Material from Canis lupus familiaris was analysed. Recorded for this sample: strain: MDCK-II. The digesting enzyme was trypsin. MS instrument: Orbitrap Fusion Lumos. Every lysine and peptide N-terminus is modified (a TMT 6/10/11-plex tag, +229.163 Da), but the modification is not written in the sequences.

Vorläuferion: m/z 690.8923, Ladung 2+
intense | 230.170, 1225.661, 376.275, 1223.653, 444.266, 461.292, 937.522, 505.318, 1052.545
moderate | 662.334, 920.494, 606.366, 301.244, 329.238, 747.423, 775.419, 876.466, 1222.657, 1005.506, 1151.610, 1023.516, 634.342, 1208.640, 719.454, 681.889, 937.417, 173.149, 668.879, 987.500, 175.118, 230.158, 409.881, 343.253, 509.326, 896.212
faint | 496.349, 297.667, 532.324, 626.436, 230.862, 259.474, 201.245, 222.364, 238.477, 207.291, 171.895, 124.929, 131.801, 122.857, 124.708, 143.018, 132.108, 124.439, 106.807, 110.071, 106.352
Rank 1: VDW[Dioxidation]LTEK
Posterior probability: 0.90
Competing matches: none
Modified residues: dioxidation on W3 | Elemental formula: C57[13C]8H103N11[15N]2O19 | Explained intensity: 60% | Backbone bonds with an ion: 6 of 6 | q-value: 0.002
Matched peaks:
ion	m/z
tag ion	230.170
y_1	376.275
b_2	444.266
y_5	937.522
y_2	505.318
y_6	1052.545
b_3	662.334
y_5-NH3	920.494
y_3	606.366
a_1	301.244
b_1	329.238
a_4	747.423
b_4	775.419
b_5	876.466
b_6	1005.506
a_3	634.342
y_4	719.454
parent-H2O²⁺	681.889
b_6-H2O	987.500